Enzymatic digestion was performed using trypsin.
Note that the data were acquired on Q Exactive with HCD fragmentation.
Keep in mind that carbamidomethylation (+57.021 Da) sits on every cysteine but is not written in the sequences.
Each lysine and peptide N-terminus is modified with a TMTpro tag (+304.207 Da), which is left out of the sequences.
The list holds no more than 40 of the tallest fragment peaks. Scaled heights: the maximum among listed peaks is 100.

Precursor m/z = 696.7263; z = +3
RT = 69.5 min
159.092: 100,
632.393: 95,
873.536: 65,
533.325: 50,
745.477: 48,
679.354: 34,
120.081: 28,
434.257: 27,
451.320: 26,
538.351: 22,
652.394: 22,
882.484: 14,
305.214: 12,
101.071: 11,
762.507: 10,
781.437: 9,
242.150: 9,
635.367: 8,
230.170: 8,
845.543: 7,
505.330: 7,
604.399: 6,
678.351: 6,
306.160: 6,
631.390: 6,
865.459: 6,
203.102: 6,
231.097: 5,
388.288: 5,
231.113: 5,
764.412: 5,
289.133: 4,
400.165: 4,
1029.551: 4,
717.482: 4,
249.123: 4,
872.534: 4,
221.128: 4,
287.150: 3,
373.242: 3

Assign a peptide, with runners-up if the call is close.
EVVLQWFTENSK
Posterior probability: 99%

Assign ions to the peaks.
immonium Q 101.071, immonium F 120.081, immonium W 159.092, internal-TE-CO 203.102, internal-FT-CO 221.128, internal-TE 231.097, internal-FT-H2O 231.113, internal-LQ 242.150, internal-FT 249.123, intact tag 305.214, b1 434.257, y1 451.320, a2 505.330, b2 533.325, y2 538.351, a3 604.399, b3 632.393, y3-NH3 635.367, y3 652.394, a4 717.482, b4 745.477, y4-NH3 764.412, y4 781.437, a5 845.543, y5-NH3 865.459, b5 873.536, y5 882.484, y6 1029.551